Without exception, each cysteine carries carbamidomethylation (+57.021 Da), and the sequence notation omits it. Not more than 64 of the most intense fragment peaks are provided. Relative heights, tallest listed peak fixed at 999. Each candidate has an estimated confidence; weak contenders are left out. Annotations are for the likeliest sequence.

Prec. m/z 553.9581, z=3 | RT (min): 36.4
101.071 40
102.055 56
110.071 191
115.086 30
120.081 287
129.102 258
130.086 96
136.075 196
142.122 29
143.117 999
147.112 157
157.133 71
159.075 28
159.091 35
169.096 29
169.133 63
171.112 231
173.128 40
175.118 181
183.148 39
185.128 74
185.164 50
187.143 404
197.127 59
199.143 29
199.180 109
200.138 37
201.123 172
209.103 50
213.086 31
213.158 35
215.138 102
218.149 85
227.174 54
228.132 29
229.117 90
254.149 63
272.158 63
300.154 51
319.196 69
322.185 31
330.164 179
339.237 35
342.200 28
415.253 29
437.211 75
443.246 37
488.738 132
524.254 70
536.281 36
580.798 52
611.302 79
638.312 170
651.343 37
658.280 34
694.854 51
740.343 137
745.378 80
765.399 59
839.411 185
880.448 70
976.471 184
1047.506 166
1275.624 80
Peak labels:
- E immonium, 102.06
- H immonium, 110.07
- y1-H2O+, 129.10
- y1-NH3+, 130.09
- Y immonium, 136.08
- a2+, 143.12
- y1+, 147.11
- internal-IA-CO, 157.13
- b2+, 171.11
- internal-IA, 185.13
- internal-IT-CO, 187.14
- internal-IT-H2O, 197.13
- y2-H2O+, 200.14
- y2-NH3+, 201.12
- internal-AH, 209.10
- internal-IT, 215.14
- y2+, 218.15
- internal-IN[+0.9840], 229.12
- b3-H2O+, 254.15
- b3+, 272.16
- internal-N[+0.9840]IA, 300.15
- y3+, 319.20
- internal-IAH, 322.19
- internal-TIN[+0.9840], 330.16
- internal-IN[+0.9840]I, 342.20
- internal-N[+0.9840]IAH, 437.21
- internal-ITIN[+0.9840], 443.25
- y8++, 488.74
- y9++, 524.25
- y10++, 580.80
- y5+, 611.30
- y11++, 638.31
- y12++, 694.85
- y6+, 740.34
- y13++, 745.38
- y7+, 839.41
- y8+, 976.47
- y9+, 1047.51
- y11+, 1275.62
Best candidate: GITIN[+0.9840]IAHVEYETAK
Probability: 99%
Modifications: deamidation on N5 | Monoisotopic mass: 1658.8516 Da | Share of listed intensity explained: 79% | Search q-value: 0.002 | Observed mass: 1658.852 Da | Residues whose order the peaks leave open: G1-I2, Y11-E12

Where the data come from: Recorded for this sample: organism: Homo sapiens; material: ancient dental calculus; protein fraction: insoluble (GuHCl). Enzyme used for proteolysis: trypsin.